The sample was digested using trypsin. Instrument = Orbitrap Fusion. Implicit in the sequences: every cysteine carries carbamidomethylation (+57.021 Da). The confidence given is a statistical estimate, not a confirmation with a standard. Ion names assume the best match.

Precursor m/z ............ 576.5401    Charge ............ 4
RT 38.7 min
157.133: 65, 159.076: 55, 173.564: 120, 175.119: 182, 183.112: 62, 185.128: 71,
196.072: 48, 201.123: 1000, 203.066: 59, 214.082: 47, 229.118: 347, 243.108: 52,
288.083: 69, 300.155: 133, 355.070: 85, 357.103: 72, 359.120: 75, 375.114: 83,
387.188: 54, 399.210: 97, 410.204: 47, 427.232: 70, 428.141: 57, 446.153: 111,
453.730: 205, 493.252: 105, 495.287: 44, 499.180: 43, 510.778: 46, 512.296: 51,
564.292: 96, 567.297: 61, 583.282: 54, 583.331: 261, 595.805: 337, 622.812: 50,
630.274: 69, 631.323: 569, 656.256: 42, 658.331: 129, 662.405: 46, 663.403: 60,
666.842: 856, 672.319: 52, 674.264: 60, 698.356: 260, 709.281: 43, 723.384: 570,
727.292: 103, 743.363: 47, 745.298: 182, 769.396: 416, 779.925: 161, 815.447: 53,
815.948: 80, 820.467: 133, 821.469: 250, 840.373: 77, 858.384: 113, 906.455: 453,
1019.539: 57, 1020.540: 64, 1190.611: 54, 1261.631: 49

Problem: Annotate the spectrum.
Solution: y1 175.12, y3 399.21, y4 512.30, y5 583.33, y6 698.36, y7 769.40, y8 906.46, y8++ 453.73, y9 1019.54, y10++ 567.30, y11 1190.61, y11++ 595.81, y12 1261.63, y12++ 631.32, y13++ 666.84, y14++ 723.38, y15++ 779.93, y16++ 815.45, b2 229.12, b3 300.16, b4 387.19, b7 674.26, b8 745.30, b9 858.38, y12-NH3++ 622.81, y13-NH3++ 658.33, b7-H2O 656.26, b8-H2O 727.29, b9-H2O 840.37, a2 201.12, int(LA-CO) 157.13, int(AS) 159.08, int(LA) 185.13, int(SD) 203.07, int(AGN) 243.11, int(DGD) 288.08, int(DGDA) 359.12, int(SDGD) 375.11, y16++ M+1 815.95, y9 M+1 1020.54

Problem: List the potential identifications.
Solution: DLASDGDALLAAGNLHADALSHR
Confidence in the match: near certain

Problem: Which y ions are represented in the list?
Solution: y1, y3, y4, y5, y6, y7, y8, y9, y10, y11, y12, y13, y14, y15 and y16.

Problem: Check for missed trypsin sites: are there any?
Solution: No site was missed.

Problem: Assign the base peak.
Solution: m/z 201.123 is identified as a2, representing the first 2 residues (DL), charge 1+, minus CO.